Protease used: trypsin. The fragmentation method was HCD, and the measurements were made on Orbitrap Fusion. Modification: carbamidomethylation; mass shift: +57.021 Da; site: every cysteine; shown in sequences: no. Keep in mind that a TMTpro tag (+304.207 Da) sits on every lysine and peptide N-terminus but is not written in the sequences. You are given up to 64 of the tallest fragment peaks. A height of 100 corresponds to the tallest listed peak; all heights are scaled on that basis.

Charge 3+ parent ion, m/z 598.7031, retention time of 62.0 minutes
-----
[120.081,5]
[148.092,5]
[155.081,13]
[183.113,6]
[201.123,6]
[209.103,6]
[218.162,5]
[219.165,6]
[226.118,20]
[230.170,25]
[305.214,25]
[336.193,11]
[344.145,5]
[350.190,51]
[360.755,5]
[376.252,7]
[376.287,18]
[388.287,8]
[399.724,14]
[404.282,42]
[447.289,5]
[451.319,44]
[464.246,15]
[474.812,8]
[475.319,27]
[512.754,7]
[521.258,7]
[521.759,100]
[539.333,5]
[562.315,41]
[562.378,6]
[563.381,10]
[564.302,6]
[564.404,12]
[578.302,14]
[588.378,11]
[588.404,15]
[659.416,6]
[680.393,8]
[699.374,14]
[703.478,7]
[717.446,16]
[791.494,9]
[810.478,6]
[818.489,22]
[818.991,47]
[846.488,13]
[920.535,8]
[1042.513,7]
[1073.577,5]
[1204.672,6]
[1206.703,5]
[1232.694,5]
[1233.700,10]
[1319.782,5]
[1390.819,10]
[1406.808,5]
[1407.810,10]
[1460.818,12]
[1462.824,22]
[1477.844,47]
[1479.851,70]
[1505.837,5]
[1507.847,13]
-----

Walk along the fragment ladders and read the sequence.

Precursor neutral mass is 1793.087 Da (m/z 598.7031, charge state 3+).

Starting from water plus a proton (19.018), the y series reads from the C-terminus:
y1 451.319: +432.301 = K(+304.21)
y2 564.404: +113.085 = L/I
y(n) 1206.703: +642.299 = an unassigned stretch
y(n) 1319.782: +113.079 = L/I
y(n) 1390.819: +71.037 = A
What is left from the last y ion to MH+: 403.28 = V with the terminal +304.21

Beginning at a proton (1.007), read the b ions from the N-terminus:
b1 404.282: +403.275 = V with the terminal +304.21
b2 475.319: +71.037 = A
b3 588.404: +113.085 = L/I
b4 717.446: +129.042 = E
b5 846.488: +129.042 = E

b 846.488 plus y 564.404 differs from the neutral mass plus two protons by 384.21 = an unassigned stretch

Reading, N- to C-terminus: VALEE<gap 384.21>LK (unresolved stretches are given as masses). L stands for leucine or isoleucine, which have the same mass.

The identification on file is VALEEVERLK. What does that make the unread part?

384.21 Da is VER, whose residues add up to 384.212.
The whole peptide comes to 1793.091 Da, against 1793.087 measured.

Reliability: near certain
Fragment assignments:
451.319,y1
404.282,b1
475.319,b2
305.214,whole tag
818.489,a5
376.287,a1
717.446,b4
588.404,b3
846.488,b5
564.404,y2
1390.819,y9
474.812,y5(2+)
703.478,y3-NH3
1319.782,y8
1206.703,y7
539.333,y6(2+)
360.755,y3(2+)